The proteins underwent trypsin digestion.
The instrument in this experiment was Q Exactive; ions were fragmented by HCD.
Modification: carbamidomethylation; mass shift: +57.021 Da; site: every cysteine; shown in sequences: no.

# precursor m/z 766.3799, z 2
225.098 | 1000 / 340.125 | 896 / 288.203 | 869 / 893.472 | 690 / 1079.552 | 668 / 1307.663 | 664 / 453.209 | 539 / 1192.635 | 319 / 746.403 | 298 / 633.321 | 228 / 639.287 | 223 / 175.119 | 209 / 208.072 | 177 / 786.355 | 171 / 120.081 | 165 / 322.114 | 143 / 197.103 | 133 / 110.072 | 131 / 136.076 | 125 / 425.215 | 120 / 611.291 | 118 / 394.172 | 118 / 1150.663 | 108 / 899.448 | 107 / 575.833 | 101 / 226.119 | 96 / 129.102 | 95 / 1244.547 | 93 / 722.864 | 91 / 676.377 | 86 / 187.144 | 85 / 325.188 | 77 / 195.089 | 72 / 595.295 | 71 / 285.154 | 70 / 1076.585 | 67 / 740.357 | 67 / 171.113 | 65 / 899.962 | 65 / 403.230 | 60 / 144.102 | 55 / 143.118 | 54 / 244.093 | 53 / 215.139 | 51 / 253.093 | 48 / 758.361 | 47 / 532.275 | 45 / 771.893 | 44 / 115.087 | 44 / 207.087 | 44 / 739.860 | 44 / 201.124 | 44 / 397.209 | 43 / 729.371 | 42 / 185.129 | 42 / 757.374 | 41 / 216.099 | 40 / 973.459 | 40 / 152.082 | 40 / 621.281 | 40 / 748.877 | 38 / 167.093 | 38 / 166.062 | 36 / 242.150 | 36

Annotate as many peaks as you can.
225.098: b(2), 340.125: b(3), 288.203: y(2), 893.472: y(7), 1079.552: y(8), 1307.663: y(10), 453.209: b(4), 1192.635: y(9), 746.403: y(6), 633.321: y(5), 639.287: b(5), 175.119: y(1), 786.355: b(6), 120.081: imm F, 322.114: b(3)-H2O, 197.103: a(2), 110.072: imm H, 425.215: a(4), 611.291: a(5), 899.448: b(7), 1244.547: b(10), 722.864: y(11)^2+, 187.144: LT-CO internal, 403.230: y(3), 215.139: LT internal, 253.093: HD internal, 758.361: a(6), 532.275: y(4), 207.087: b(2)-H2O, 729.371: y(6)-NH3, 757.374: prec-H2O^2+, 621.281: b(5)-H2O

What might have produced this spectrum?
1) SHDLWFLTES[+27.9949]IR [0.90]

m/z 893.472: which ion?
The peak at m/z 893.472 is assigned to y(7), which represents the last 7 residues (FLTESIR), charge 1+.

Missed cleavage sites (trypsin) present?
No site was missed.

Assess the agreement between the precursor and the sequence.
By calculation the m/z is 766.3806, which means an error of -0.9 ppm.